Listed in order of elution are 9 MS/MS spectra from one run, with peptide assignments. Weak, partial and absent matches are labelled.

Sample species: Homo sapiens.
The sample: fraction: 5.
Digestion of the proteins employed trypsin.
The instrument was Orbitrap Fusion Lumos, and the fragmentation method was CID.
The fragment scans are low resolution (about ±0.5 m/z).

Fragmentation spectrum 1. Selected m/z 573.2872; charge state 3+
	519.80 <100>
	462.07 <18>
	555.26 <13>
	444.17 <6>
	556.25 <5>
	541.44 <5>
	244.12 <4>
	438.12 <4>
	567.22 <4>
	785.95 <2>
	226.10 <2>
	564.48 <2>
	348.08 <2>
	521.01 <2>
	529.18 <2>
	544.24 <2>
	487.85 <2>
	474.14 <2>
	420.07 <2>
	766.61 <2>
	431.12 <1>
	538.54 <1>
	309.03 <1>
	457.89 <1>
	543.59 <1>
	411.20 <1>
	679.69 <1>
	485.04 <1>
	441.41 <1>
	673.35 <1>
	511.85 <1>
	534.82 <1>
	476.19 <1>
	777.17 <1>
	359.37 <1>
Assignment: no peptide assigned

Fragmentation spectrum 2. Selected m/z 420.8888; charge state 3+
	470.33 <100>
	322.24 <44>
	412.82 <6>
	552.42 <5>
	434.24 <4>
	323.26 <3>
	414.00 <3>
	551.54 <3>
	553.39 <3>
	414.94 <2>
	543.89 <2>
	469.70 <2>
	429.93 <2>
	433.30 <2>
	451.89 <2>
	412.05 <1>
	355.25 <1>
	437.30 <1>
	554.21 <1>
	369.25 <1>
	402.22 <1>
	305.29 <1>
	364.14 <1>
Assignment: [TMT6plex]-RPPEDDFR
Probability correct: 0.75
Fragment assignments:
470.33 → b6(2+)
322.24 → y2
412.82 → b5(2+)
543.89 → b7(2+)

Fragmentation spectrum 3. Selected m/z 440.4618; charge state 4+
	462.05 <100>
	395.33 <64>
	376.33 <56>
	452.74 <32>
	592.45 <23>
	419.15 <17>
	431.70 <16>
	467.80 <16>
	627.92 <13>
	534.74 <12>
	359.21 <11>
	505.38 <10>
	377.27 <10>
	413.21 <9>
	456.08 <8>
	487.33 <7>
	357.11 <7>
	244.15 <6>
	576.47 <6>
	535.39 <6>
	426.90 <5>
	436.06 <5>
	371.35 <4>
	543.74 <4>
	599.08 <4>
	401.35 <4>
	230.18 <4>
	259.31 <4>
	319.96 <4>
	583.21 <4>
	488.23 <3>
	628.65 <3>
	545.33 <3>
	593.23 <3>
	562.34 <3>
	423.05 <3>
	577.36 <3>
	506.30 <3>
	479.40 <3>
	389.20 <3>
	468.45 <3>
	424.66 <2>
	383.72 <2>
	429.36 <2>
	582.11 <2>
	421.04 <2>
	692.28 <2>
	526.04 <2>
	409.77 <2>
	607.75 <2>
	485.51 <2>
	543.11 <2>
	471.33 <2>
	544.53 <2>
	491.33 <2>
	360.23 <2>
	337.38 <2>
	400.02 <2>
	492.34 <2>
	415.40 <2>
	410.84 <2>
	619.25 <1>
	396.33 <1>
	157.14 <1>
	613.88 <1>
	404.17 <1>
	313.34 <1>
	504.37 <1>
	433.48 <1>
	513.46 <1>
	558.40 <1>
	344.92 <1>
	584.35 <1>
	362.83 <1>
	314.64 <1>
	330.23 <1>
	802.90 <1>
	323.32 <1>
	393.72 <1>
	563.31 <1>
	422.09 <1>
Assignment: no reliable match

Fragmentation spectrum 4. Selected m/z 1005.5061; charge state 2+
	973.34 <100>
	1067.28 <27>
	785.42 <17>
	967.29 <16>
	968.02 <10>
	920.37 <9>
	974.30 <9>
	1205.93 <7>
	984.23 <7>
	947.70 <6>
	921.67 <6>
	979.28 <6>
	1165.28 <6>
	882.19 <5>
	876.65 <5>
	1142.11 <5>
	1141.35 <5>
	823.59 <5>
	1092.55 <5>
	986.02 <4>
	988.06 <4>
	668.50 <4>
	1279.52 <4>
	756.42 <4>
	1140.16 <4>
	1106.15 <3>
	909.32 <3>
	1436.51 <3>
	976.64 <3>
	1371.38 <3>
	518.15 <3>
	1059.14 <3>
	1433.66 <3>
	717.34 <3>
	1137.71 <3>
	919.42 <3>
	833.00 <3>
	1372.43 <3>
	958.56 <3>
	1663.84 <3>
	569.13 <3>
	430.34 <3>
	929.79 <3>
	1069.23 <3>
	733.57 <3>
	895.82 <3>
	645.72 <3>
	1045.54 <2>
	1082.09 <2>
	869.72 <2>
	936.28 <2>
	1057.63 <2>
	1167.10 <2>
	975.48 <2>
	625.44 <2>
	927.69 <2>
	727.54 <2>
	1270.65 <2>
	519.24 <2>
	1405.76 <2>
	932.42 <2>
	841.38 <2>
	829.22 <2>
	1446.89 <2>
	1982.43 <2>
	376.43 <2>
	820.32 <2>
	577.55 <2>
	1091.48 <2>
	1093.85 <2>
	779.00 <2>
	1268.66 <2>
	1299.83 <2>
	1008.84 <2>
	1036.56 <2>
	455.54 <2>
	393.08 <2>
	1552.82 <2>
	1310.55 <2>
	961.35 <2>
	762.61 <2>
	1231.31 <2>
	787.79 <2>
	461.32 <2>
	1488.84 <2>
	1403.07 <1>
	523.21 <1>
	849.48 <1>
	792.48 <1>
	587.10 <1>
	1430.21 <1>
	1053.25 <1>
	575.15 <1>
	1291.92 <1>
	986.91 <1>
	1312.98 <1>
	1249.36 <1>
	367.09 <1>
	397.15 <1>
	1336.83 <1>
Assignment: no peptide assigned

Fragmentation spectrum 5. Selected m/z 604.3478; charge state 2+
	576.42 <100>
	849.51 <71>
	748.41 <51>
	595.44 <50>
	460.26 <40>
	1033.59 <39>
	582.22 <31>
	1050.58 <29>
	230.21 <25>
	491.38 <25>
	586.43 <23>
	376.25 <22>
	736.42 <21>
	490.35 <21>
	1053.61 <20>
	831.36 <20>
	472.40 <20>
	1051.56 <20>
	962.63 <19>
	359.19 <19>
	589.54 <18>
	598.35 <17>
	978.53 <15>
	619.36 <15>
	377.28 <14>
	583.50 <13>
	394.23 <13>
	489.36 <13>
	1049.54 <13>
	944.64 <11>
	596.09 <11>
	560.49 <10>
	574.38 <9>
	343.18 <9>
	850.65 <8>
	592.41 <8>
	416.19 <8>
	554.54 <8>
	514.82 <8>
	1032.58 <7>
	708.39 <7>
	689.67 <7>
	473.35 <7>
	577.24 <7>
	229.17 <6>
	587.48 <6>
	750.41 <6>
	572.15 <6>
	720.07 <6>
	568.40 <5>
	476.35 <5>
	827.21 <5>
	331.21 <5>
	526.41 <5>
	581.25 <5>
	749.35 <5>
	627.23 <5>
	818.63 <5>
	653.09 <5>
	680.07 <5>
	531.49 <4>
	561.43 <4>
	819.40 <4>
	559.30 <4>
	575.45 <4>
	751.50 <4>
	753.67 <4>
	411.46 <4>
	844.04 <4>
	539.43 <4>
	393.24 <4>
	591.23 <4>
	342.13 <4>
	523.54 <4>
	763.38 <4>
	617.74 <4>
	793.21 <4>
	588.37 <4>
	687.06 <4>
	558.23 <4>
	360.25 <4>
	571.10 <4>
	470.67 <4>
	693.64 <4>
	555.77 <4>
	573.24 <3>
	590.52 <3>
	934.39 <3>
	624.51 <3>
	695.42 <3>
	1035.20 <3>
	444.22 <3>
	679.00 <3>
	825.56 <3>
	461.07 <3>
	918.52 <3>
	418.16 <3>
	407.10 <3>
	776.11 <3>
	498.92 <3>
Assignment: [TMT6plex]-ELFETIAR
Probability correct: 0.95
Matched intensity: 36%
Fragment assignments:
849.51 → y7
748.41 → b4
595.44 → p-H2O(2+)
460.26 → y4
1033.59 → b7
736.42 → y6
831.36 → b5-H2O
472.40 → b2
962.63 → b6
359.19 → b1 or y3
619.36 → b3
944.64 → b6-H2O
850.65 → y7 13C
473.35 → b2 13C
229.17 → y2-NH3
331.21 → a1
749.35 → b4 13C
444.22 → a2
461.07 → y4 13C

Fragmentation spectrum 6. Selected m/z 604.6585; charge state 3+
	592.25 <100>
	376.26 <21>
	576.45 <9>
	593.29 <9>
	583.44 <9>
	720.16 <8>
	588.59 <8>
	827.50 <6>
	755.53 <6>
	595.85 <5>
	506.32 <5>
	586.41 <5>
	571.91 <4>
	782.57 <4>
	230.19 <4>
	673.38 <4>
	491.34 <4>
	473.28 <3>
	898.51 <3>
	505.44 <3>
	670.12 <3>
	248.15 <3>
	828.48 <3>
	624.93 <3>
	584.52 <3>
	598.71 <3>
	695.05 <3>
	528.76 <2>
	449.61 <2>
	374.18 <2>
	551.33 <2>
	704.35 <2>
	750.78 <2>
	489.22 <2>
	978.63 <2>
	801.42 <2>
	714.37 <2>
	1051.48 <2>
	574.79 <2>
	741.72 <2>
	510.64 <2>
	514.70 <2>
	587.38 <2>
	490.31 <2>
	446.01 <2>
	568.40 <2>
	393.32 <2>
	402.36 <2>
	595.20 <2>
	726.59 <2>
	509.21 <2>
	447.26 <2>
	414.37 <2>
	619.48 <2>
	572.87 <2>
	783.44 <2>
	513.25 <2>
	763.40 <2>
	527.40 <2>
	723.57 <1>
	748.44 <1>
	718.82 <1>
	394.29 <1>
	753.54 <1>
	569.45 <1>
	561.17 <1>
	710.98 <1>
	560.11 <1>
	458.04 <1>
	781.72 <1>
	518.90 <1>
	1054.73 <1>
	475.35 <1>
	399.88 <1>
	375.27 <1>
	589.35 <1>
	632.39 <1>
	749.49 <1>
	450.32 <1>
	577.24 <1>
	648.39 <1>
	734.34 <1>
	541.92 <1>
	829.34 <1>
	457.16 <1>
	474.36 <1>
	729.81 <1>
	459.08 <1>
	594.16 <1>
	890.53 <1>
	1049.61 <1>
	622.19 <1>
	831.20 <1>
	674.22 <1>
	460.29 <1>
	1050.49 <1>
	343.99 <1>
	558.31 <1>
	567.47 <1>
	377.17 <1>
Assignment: [Acetyl]-ASREEVLALQAEVAQR
Probability correct: 0.40
Fragment assignments:
720.16 → b13(2+)
827.50 → b7
755.53 → b14(2+)
506.32 → b9(2+)
673.38 → y6
473.28 → y4
898.51 → b8
828.48 → b7 13C
374.18 → y3
801.42 → y7
714.37 → b6
474.36 → y4 13C
674.22 → y6 13C

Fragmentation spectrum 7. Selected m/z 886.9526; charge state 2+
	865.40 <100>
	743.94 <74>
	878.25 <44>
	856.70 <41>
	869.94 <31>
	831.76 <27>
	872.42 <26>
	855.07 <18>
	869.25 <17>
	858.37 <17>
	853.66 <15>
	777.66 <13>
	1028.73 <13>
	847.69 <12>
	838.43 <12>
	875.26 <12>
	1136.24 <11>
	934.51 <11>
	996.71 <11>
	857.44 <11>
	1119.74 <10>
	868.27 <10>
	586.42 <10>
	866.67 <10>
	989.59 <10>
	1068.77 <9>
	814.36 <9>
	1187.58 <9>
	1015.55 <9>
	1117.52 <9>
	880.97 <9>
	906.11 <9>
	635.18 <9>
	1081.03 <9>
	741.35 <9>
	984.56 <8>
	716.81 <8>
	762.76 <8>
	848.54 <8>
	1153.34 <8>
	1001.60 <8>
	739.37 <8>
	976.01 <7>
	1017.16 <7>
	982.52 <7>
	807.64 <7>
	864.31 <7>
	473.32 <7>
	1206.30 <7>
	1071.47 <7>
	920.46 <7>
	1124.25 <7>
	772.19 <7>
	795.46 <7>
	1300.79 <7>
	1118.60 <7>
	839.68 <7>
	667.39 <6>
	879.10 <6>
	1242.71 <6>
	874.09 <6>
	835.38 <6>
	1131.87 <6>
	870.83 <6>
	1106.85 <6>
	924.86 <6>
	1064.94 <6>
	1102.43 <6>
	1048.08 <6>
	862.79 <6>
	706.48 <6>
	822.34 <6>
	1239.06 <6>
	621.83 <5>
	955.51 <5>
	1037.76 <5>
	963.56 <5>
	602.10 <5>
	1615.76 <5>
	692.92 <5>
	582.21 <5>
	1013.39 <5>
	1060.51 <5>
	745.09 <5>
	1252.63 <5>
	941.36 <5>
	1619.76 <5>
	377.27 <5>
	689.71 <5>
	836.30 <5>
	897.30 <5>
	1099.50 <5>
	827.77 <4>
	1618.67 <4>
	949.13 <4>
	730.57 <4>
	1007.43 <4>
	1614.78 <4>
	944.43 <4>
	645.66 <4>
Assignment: no reliable match

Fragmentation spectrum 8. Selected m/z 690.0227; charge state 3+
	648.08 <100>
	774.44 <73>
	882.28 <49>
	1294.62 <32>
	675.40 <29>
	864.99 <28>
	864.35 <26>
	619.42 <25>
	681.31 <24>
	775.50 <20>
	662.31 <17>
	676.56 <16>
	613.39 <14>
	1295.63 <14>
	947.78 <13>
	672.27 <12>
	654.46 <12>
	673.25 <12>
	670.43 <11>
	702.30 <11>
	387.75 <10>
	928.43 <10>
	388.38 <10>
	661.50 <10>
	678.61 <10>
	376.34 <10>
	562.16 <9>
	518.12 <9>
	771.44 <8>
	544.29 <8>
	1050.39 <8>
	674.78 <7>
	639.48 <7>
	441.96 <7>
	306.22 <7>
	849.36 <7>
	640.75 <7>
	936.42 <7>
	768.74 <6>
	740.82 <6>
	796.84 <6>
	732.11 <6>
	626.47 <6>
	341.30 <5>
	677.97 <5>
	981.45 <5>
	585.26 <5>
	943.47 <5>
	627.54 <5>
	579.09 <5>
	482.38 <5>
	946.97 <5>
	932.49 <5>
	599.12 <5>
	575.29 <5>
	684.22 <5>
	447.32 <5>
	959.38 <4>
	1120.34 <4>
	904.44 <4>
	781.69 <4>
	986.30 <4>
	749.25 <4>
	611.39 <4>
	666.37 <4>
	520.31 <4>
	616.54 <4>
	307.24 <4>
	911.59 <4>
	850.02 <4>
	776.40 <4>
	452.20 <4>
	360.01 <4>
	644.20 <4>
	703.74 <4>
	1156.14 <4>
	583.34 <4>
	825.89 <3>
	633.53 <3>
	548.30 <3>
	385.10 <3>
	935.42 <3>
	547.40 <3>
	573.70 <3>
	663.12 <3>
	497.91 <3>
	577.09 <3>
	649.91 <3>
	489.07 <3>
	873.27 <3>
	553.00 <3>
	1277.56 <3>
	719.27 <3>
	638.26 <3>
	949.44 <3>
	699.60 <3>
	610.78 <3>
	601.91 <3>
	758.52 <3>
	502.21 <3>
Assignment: [TMT6plex]-FANIVPFDSWDQLMR
Probability correct: 0.95
Matched intensity: 43%
Fragment assignments:
648.08 → y10(2+)
774.44 → b5
882.28 → b13(2+)
1294.62 → y10
675.40 → b4
775.50 → b5 13C
662.31 → y5
676.56 → b4 13C
1295.63 → y10 13C
947.78 → b14(2+)
387.75 → b5(2+)
562.16 → b3
1050.39 → y8
306.22 → y2
935.42 → y7
547.40 → y4
663.12 → y5 13C

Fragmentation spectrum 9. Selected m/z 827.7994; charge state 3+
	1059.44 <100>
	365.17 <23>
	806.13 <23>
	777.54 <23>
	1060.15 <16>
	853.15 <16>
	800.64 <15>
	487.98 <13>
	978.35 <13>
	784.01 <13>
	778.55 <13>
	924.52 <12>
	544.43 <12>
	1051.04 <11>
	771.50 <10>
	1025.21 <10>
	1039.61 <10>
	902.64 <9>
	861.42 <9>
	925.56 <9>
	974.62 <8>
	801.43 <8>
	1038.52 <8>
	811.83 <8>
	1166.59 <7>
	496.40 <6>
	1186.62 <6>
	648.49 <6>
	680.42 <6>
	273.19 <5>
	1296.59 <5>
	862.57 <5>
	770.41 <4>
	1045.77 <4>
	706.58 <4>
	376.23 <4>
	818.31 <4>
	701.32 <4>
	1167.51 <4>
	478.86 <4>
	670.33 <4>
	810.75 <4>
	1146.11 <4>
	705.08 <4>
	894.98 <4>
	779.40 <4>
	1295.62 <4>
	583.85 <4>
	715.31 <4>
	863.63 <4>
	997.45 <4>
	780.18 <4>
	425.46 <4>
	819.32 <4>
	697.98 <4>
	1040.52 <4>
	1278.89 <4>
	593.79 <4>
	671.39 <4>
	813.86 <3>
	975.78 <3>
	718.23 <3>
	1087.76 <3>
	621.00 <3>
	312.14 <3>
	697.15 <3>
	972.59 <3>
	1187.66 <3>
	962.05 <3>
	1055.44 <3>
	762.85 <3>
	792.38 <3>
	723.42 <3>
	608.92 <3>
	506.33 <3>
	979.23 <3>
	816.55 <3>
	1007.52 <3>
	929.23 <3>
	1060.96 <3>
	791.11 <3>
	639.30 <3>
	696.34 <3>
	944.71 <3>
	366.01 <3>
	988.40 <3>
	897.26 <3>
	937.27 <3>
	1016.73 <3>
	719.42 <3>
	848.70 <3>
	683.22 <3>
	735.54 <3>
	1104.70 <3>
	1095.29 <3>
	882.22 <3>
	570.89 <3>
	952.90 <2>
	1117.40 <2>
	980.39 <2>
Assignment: no reliable match